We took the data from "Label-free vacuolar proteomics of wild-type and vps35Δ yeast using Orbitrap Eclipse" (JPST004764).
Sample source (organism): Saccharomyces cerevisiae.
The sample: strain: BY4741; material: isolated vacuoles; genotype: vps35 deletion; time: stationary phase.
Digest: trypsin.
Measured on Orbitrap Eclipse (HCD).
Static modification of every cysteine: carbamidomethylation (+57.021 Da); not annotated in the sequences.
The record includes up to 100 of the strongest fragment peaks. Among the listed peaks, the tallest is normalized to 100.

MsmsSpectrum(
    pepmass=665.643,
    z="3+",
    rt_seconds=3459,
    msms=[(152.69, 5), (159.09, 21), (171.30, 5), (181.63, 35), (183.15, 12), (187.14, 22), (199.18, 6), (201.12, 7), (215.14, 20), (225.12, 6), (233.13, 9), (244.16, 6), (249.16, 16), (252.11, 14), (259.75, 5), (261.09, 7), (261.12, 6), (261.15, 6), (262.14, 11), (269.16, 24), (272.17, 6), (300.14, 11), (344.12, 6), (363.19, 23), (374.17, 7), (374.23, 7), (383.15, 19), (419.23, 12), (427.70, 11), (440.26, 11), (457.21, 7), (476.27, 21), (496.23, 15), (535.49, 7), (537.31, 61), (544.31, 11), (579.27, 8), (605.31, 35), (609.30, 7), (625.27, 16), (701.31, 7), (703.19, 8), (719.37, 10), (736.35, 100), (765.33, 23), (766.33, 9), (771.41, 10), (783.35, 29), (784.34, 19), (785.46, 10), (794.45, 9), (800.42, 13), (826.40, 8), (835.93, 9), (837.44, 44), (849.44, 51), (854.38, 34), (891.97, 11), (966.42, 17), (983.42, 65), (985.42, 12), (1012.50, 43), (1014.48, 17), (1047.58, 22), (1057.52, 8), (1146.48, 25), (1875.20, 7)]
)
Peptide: NHMIETGAEYIMELTDK (0.99)
PTMs: none
Molecular formula: C85H135N21O30S2
Bond coverage: 13 of 16
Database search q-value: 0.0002
Peptide ends: one end was not made by the enzyme
Residues the ladder does not order: N1-H2, T6-G7, D16-K17
Identified fragments: 262.14 y2, 363.19 y3, 476.27 y4, 605.31 y5, 736.35 y6, 849.44 y7, 1012.50 y8, 252.11 b2, 383.15 b3, 496.23 b4, 625.27 b5, 783.35 b7, 854.38 b8, 427.70 b8^2, 983.42 b9, 1146.48 b10, 765.33 b7-H2O, 766.33 b7-NH3, 187.14 LT-CO internal, 215.14 LT internal, 261.09 ME internal, 374.17 MIE internal